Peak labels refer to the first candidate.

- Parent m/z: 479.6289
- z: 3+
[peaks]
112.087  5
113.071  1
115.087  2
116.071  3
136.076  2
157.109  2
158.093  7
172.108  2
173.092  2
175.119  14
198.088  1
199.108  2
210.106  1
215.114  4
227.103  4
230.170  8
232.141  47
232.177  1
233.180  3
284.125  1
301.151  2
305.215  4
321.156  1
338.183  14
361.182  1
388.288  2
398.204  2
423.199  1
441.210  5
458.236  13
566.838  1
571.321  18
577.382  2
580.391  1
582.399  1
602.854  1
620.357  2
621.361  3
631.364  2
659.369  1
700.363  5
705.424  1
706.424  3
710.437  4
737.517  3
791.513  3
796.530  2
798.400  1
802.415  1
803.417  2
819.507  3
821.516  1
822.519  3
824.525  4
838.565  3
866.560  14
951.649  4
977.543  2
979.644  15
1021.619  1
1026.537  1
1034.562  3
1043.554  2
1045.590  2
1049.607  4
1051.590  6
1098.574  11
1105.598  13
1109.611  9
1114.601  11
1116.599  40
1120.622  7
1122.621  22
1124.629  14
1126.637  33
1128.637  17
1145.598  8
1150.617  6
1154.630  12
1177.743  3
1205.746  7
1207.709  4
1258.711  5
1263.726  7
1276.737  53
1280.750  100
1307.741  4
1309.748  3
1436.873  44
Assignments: imm. R-NH3 at 112.087, y1-H2O at 157.109, y1-NH3 at 158.093, y1 at 175.119, y2-NH3 at 215.114, y2 at 232.141, internal PEG at 284.125, whole tag at 305.215, y3 at 361.182, y4-NH3 at 441.210, y4 at 458.236, y5 at 571.321, y6 at 700.363, b1 at 737.517, a2 at 838.565, b2 at 866.560, a3 at 951.649, b3 at 979.644, a5 at 1177.743, b5 at 1205.746, p at 1436.873
Sequence: [TMTpro]-K[TMTpro]ELPEGR
Match confidence: 0.99
Runners-up: nothing close
Mass error: +0.3 ppm; Share of listed intensity explained: 31%; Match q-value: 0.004; Protein's organism: Python bivittatus; Observed mass: 1435.865 Da; Order not shown by the fragments: none

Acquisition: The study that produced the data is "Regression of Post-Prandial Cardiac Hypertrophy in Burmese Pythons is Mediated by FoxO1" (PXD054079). Sample species: Python bivittatus. Sample details: material: heart ventricle tissue; mixed: pooled feeding timepoints (TMT multiplex). The proteins underwent trypsin digestion. The spectra were recorded on Q Exactive HF-X. Fragments with a clear isotope pattern were recalculated as singly charged ions.